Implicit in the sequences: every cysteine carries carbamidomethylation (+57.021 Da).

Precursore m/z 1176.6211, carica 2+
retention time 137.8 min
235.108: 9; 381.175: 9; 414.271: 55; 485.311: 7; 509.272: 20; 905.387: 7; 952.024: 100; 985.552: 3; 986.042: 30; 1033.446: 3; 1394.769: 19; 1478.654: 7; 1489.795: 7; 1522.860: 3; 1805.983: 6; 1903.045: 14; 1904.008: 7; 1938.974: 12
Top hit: YASQPPADKPVCIALQQAPLGK, probability 0.90
Chemical formula: C105H170N28O31S | Intensity explained: 80% | Bond coverage: 7 of 21 | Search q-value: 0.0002 | Species: Pseudomonas putida | Neutral mass: 2351.228 Da | Order not shown by the fragments: Y1-A2, S3-Q4, P6-D8, P10-Q17, P19-K22
Ions assigned:
  235.108 b2
  381.175 internal PPAD
  414.271 y4
  485.311 y5
  509.272 internal PPADK
  952.024 y18^2
  1394.769 y13
  1522.860 y14
  1805.983 y17
  1903.045 y18
  1938.974 b18

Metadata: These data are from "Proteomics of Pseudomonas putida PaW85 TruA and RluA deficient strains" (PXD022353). The sample was obtained from Pseudomonas putida KT2440. Sample details: strain: PaW85 (KT2440 isogenic); material: whole cells; genotype: rluA deletion; medium: M9 glucose + casamino acids; time: mid-log phase. Enzyme: trypsin. The data come from LTQ Orbitrap XL.